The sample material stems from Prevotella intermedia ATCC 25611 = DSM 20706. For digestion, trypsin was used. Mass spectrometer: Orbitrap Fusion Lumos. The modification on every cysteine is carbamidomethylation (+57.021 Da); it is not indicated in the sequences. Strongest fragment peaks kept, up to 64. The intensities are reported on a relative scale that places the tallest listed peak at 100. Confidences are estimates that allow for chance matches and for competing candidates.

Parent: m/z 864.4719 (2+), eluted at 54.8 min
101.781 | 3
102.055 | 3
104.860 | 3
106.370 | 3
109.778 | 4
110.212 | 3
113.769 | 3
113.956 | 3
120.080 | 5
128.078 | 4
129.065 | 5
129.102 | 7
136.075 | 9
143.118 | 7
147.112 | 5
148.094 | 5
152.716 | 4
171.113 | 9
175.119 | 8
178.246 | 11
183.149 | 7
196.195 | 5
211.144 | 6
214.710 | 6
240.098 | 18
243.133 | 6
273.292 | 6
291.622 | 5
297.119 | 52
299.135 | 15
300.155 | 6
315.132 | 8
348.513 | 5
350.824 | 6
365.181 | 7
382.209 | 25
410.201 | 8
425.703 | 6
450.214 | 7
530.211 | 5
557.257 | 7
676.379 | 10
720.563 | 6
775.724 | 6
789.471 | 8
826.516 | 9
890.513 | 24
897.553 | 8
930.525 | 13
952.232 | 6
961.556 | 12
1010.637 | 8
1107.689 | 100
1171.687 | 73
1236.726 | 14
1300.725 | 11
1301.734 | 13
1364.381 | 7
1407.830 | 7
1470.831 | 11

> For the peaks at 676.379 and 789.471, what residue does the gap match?
Peak-to-peak difference 113.092; matches leucine or isoleucine (L/I), residue mass 113.084.

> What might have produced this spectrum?
EQGLEPLATLLLM(+15.99)QR - 99%

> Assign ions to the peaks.
1107.689 is y10-CH4SO | 1171.687 is y10 | 297.119 is b3-H2O | 890.513 is y7 | 240.098 is b2-H2O | 1236.726 is y11-CH4SO | 1301.734 is y11 isotope | 961.556 is y8 | 1470.831 is y13 | 1300.725 is y11 | 676.379 is y5 | 826.516 is y7-CH4SO | 410.201 is b4-H2O | 897.553 is y8-CH4SO | 1010.637 is y9-CH4SO | 789.471 is y6 | 175.119 is y1 | 315.132 is b3 | 557.257 is b5 | 450.214 is y3 | 300.155 is GLE internal | 102.055 is a1

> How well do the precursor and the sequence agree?
Error +0.3 ppm vs. calculated m/z 864.4717.

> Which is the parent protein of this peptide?
RNA-binding transcriptional accessory protein (CUB97_00565, A0A2M8M6Q6), residues 118 to 132 (not unique: other genes encoding it, 13).